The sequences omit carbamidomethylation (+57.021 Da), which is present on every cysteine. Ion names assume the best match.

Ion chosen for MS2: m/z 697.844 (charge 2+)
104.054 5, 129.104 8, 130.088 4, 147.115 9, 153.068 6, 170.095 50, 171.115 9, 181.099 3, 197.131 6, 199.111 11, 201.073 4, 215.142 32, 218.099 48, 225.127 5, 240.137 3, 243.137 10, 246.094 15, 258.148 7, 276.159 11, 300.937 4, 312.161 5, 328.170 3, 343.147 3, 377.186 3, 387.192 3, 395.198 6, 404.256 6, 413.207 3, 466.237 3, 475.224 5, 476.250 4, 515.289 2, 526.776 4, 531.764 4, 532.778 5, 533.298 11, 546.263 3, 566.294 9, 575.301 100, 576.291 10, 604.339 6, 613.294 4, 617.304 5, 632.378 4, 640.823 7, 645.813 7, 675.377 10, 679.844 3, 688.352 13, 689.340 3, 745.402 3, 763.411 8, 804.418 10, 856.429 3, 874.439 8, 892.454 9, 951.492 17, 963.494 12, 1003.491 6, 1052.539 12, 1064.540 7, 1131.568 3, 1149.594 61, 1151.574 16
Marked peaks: 147.115 (y1 +K); 276.159 (y2 +E); 533.298 (y4 +KE); 604.339 (y5 +A); 675.377 (y6 +A); 804.418 (y7 +E); 951.492 (y8 +F); 476.250 (y8²⁺); 1052.539 (y9 +T); 526.776 (y9²⁺); 1149.594 (y10 +P); 575.301 (y10²⁺); 640.823 (y11²⁺ +M); 246.094 (b2 +NM); 343.147 (b3 +P); 129.104 (y1-H2O); 130.088 (y1-NH3); 258.148 (y2-H2O); 387.192 (y3-H2O); 515.289 (y4-H2O); 566.294 (y10-H2O²⁺); 218.099 (a2); 171.115 (int. PT-CO); 181.099 (int. PT-H2O); 199.111 (int. PT); 475.224 (int. PTFE); 546.263 (int. PTFEA); 617.304 (int. PTFEAA); 104.054 (M immonium)
Top hit: NMPTFEAAKEEK (99%)
Intensity explained: 59%
Protein: Tyrosine--tRNA ligase (tyrS, A0A2R8A3N8)
Species: Carnobacterium divergens
Observed mass: 1393.673 Da
Order not fixed by the main ion series: K9-E10
Further peaks fit a co-eluting peptide: ELSTAEMVEKEK/2 at m/z 697.36, with 243.137 (b2); 404.256 (y3); 763.411 (y6); 892.454 (y7); 963.494 (y8); 1064.540 (y9); 1151.574 (y10)

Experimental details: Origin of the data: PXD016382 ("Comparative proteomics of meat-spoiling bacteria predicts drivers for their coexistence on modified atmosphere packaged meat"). Proteolysis was carried out with trypsin. Fragmentation: HCD; instrument: Q Exactive HF-X.